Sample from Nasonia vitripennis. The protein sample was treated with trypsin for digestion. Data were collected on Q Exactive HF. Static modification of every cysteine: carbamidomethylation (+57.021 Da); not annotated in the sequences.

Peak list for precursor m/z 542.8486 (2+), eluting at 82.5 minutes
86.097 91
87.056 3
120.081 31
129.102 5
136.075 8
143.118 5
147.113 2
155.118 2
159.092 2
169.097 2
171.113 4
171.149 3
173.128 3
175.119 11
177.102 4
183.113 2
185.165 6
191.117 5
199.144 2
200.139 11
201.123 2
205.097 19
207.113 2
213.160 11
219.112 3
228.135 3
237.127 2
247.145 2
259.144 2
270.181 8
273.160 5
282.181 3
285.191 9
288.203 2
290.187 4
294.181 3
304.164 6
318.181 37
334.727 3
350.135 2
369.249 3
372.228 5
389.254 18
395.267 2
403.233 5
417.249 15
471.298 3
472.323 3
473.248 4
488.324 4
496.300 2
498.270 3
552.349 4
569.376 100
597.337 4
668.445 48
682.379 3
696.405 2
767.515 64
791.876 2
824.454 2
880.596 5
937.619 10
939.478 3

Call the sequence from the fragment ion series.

In neutral form, the 2+ precursor at m/z 542.8486 has a mass of 1083.683 Da.

y series, C-terminal end first, starting from the mass of water plus a proton (19.018):
y1 175.119: +156.101 = R
y2 288.203: +113.084 = L/I
y4 472.323: +184.120 = a mass that would fit A + L/I
y5 569.376: +97.053 = P
y6 668.445: +99.069 = V
y7 767.515: +99.070 = V
y8 880.596: +113.081 = L/I
y9 937.619: +57.023 = G
Gap from the last y ion to MH+: 147.07 = F

For the b series, read from the N-terminus and start from a proton (1.007):
b2 205.097: +204.090 = a mass that would fit F + G
b3 318.181: +113.084 = L/I
b4 417.249: +99.068 = V

Putting the steps together: FGLVVP<gap 184.120>LR. This is not a full sequence. L stands for leucine or isoleucine, which have the same mass.

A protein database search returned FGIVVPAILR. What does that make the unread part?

184.120: AI, 184.121 by calculation
Total: 1083.680 Da calculated, 1083.683 Da from the precursor.

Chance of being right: 99%
Annotation: 86.097: immonium L/I | 120.081: immonium F | 143.118: int GI-CO | 169.097: int PA | 171.113: int GI | 171.149: int VV-CO | 175.119: y1 | 177.102: a2 | 185.165: int IV-CO | 199.144: int VV | 205.097: b2 | 213.160: int IV | 270.181: int GIV | 282.181: int PAI | 285.191: y5^2 | 288.203: y2 | 290.187: a3 | 318.181: b3 | 334.727: y6^2 | 369.249: int GIVV | 389.254: a4 | 395.267: int PAIL | 417.249: b4 | 472.323: y4 | 552.349: y5-NH3 | 569.376: y5 | 668.445: y6 | 767.515: y7 | 880.596: y8 | 937.619: y9